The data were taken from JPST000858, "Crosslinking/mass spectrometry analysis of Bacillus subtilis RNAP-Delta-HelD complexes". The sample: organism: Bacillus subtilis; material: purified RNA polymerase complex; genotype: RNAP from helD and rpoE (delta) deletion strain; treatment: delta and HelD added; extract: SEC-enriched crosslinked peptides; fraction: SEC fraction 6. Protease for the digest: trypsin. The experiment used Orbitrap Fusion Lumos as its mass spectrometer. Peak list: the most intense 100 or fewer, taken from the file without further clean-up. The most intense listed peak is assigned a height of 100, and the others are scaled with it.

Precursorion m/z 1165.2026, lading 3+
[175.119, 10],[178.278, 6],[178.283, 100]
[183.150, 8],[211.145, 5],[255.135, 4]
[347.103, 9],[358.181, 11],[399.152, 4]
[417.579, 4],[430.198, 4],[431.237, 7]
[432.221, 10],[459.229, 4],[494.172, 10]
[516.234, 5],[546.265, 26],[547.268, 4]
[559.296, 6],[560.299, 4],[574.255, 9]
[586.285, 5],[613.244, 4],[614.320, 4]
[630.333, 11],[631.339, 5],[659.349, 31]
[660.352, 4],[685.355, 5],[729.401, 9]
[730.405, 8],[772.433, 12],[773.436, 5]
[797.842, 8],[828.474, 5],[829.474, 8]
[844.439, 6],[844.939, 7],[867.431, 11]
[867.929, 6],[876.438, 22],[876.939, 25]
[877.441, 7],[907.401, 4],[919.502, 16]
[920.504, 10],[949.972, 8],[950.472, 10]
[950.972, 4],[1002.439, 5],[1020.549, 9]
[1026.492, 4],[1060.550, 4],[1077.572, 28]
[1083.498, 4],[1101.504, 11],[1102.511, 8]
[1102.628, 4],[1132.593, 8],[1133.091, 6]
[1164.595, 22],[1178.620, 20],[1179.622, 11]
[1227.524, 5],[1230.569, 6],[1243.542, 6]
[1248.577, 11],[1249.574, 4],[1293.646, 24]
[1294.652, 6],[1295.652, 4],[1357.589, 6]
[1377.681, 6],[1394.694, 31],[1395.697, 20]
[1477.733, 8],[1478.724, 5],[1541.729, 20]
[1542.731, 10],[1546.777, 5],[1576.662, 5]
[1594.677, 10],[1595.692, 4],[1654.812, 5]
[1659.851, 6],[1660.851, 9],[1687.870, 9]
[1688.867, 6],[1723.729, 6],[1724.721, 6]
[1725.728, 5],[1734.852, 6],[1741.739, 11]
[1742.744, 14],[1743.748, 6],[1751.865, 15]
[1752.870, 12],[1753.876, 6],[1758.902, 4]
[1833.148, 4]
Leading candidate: ETGEVKEQEVFM(+15.99)GDFPLM(+15.99)TDTGTFIINGAER
Match confidence: 90%
Other possibilities: n/a
Error: -5.9 ppm | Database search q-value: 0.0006 | Residues whose order the peaks leave open: E1-V5, K6-D14, G28-E30
Fragment annotation: {"175.119": "y1", "432.221": "y4", "546.265": "y5", "659.349": "y6", "772.433": "y7", "919.502": "y8", "1020.549": "y9", "1077.572": "y10", "1178.620": "y11", "1293.646": "y12", "1394.694": "y13", "1541.729": "y14", "1654.812": "y15", "1751.865": "y16", "876.438": "y16²⁺", "949.972": "y17²⁺", "516.234": "b5", "1060.550": "y10-NH3", "1477.733": "y14-CH4SO", "1687.870": "y16-CH4SO", "1734.852": "y16-NH3", "844.439": "y16-CH4SO²⁺", "867.431": "y16-H2O²⁺", "399.152": "b4-H2O", "358.181": "int. PLM(+15.99)", "459.229": "int. PLM(+15.99)T", "574.255": "int. PLM(+15.99)TD", "547.268": "y5 iso1", "660.352": "y6 iso1", "773.436": "y7 iso1", "844.939": "y16-CH4SO²⁺ iso1", "867.929": "y16-H2O²⁺ iso1", "876.939": "y16²⁺ iso1", "877.441": "y16²⁺ iso2", "920.504": "y8 iso1", "950.472": "y17²⁺ iso1", "950.972": "y17²⁺ iso2", "1179.622": "y11 iso1", "1294.652": "y12 iso1", "1295.652": "y12 iso2", "1395.697": "y13 iso1", "1478.724": "y14-CH4SO iso1", "1542.731": "y14 iso1", "1688.867": "y16-CH4SO iso1", "1752.870": "y16 iso1", "1753.876": "y16 iso2"}